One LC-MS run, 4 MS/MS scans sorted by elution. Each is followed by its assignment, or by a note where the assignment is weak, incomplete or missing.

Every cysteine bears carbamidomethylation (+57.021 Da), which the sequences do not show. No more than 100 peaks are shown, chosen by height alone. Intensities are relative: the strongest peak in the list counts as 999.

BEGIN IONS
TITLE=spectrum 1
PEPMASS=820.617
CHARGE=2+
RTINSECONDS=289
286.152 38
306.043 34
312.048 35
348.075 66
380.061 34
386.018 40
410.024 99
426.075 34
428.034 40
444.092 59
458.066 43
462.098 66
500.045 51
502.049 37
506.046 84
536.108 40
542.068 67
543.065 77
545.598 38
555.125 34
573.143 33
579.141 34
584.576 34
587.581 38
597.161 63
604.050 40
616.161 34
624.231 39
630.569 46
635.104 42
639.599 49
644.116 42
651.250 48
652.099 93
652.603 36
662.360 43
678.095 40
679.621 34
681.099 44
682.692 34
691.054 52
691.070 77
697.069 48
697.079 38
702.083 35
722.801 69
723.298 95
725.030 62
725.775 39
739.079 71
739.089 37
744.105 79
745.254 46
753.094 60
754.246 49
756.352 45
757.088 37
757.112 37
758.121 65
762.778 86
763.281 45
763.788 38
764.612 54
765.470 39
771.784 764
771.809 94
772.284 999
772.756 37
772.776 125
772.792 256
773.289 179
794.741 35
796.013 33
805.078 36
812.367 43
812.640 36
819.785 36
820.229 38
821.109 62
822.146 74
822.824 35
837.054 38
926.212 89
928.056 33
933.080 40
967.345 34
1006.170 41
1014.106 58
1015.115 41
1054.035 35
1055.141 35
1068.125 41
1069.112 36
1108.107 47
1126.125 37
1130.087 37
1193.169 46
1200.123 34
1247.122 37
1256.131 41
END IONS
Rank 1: none found

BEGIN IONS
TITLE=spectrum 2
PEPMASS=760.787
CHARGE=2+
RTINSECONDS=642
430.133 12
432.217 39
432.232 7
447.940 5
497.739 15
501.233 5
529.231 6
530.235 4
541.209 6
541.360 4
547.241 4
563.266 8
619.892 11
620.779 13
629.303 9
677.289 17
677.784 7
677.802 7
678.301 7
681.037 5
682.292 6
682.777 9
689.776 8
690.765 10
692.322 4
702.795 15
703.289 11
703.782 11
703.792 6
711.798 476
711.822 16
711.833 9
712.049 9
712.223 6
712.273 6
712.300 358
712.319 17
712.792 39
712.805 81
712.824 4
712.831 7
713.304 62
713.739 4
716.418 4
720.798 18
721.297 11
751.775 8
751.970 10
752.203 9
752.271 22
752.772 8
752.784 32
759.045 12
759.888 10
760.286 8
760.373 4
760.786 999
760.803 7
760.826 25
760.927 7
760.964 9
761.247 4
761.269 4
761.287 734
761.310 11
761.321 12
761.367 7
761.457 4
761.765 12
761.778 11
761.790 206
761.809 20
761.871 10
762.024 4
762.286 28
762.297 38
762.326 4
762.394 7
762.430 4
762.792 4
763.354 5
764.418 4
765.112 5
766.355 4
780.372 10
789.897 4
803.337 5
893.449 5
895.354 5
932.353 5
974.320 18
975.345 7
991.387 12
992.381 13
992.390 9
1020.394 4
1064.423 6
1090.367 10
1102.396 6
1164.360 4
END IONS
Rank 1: no peptide assigned

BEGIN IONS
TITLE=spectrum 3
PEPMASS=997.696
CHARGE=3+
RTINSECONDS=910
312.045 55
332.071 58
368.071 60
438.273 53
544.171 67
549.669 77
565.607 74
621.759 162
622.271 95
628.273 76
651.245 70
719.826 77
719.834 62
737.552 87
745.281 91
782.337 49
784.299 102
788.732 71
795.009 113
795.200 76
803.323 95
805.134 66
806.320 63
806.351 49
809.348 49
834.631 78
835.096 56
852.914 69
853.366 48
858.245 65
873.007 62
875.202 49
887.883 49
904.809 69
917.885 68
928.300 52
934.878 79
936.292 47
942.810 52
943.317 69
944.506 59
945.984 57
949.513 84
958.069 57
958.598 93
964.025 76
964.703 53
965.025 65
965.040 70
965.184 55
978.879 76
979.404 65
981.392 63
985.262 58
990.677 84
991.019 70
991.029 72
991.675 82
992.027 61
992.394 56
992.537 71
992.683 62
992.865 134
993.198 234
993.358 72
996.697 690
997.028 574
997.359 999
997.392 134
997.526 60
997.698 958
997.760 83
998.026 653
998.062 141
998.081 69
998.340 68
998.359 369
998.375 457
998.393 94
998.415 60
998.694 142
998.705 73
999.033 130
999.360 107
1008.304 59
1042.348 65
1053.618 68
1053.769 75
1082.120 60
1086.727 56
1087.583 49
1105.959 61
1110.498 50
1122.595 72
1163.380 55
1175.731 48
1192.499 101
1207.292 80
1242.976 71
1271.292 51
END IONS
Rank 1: unassigned

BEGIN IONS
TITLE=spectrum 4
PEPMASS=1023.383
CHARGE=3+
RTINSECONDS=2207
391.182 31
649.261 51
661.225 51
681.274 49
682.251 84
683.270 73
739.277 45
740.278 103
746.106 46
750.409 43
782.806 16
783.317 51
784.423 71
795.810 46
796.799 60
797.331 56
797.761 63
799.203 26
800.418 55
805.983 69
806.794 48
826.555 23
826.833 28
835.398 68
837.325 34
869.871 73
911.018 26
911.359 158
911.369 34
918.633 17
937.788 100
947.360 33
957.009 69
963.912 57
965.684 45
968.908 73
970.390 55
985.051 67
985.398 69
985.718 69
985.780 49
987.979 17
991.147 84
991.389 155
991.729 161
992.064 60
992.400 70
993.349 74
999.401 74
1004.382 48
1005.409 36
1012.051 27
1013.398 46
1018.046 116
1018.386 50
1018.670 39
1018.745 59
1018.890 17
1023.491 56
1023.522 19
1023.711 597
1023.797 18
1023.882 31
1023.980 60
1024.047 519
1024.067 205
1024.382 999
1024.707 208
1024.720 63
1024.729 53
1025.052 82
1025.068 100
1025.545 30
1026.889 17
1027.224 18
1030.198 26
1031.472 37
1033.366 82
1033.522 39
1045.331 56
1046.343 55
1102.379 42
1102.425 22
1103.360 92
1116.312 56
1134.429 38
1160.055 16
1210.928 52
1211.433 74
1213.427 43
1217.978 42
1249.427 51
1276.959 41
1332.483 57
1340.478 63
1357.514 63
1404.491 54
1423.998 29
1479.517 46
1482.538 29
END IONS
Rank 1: no peptide assigned

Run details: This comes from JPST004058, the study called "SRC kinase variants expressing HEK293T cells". Sampled organism(s): Homo sapiens. Proteolysis was carried out with trypsin.